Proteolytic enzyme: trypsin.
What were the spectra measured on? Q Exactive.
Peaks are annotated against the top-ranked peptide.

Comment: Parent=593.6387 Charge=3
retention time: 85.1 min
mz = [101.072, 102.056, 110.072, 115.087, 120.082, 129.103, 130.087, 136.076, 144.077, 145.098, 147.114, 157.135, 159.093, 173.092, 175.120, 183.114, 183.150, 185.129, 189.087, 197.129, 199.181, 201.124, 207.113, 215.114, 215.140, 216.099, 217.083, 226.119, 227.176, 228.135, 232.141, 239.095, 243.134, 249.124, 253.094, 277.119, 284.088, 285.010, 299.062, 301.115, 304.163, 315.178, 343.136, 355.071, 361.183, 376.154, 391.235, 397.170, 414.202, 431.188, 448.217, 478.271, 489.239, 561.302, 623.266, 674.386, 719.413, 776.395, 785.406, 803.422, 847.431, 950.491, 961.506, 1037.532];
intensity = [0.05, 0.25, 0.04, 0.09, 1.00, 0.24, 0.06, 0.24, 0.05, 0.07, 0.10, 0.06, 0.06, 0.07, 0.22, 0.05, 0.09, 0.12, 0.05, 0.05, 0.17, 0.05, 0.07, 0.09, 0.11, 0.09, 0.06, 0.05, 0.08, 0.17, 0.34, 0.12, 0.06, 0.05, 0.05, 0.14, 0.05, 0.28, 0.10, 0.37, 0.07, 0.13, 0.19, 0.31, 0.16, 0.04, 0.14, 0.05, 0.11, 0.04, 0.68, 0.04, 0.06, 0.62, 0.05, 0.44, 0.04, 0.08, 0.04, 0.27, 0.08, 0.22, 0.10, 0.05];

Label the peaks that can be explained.
imm. E = 102.056, imm. F = 120.082, a(2) = 144.077, y(1) = 175.120, internal LS-H2O = 183.114, internal TS = 189.087, internal IL-CO = 199.181, internal LS = 201.124, y(2)-NH3 = 215.114, internal EI-CO = 215.140, y(4)-NH3++ = 216.099, internal SE = 217.083, internal IL = 227.176, internal LN = 228.135, y(2) = 232.141, internal EI = 243.134, internal FE-CO = 249.124, internal FE = 277.119, b(3)-NH3 = 284.088, b(3) = 301.115, y(3) = 361.183, b(4)-NH3 = 397.170, b(4) = 414.202, y(4)-NH3 = 431.188, y(4) = 448.217, y(5) = 561.302, y(6) = 674.386, y(7) = 803.422, y(8) = 950.491, y(9) = 1037.532

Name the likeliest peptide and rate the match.
* NGEILNTSFELLSEGR - 0.99

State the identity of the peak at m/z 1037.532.
Assignment for m/z 1037.532: y(9), i.e. the last 9 residues (SFELLSEGR), charge 1+.

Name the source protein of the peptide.
Electron transfer flavoprotein subunit alpha (HMPREF9195_00090, A0AA87NNY1, Treponema medium), residues 22 to 37.

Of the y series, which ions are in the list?
y1, y2, y3, y4, y5, y6, y7, y8 and y9.

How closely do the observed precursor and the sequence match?
The calculated m/z is 593.6355, so the error is +5.4 ppm.